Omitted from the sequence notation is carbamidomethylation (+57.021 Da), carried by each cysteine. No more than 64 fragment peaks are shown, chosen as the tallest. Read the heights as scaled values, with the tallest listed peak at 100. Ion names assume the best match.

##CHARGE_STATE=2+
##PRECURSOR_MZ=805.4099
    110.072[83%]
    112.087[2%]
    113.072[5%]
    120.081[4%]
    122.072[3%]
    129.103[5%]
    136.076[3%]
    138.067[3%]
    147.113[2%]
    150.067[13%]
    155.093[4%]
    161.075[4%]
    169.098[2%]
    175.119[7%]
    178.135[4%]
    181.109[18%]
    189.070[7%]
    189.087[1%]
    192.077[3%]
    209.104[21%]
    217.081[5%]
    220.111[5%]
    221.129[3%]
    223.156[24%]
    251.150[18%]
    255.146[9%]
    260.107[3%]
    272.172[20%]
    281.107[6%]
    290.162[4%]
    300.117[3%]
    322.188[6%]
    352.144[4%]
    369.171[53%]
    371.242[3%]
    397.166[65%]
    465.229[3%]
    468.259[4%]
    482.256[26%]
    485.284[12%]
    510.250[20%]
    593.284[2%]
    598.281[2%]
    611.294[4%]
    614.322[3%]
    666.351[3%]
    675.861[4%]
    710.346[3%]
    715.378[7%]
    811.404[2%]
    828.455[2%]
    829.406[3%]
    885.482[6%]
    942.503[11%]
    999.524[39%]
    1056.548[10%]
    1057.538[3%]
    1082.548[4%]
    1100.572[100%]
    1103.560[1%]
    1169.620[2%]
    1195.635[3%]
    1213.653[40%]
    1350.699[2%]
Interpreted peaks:
y1 +R: 175.119
y2 +P: 272.172
y3 +V: 371.242
y4 +N: 485.284
y5 +E: 614.322
y6 +T: 715.378
y7 +L: 828.455
y8 +G: 885.482
y9 +G: 942.503
y10 +G: 999.524
y11 +T: 1100.572
y12 +I: 1213.653
y13++ +H: 675.861
b2 +GM: 189.070
b3 +A: 260.107
b4 +H: 397.166
b5 +I: 510.250
b6 +T: 611.294
y2-NH3: 255.146
y4-NH3: 468.259
y12-H2O: 1195.635
b6-H2O: 593.284
a2: 161.075
a4: 369.171
a5: 482.256
AH-CO internal: 181.109
AH internal: 209.104
HI-CO internal: 223.156
HI internal: 251.150
AHI internal: 322.188
immonium H: 110.072
immonium R-NH3: 112.087
Match: GMAHITGGGLTENVPR
Certainty: confident, 99%
Modifications: none
Formula: C67H112N22O22S
Monoisotopic mass: 1608.8042 Da
Error: +0.6 ppm
Intensity explained: 84%
From protein: Phosphoribosylformylglycinamidine cyclo-ligase (NCU00177, Q7RXB0)
Location: 680-695
Residues whose order the peaks leave open: G1-M2

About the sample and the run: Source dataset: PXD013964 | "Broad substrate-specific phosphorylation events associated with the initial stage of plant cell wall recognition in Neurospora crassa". The sample is from Neurospora crassa. For digestion, trypsin was used. Acquired on Q Exactive.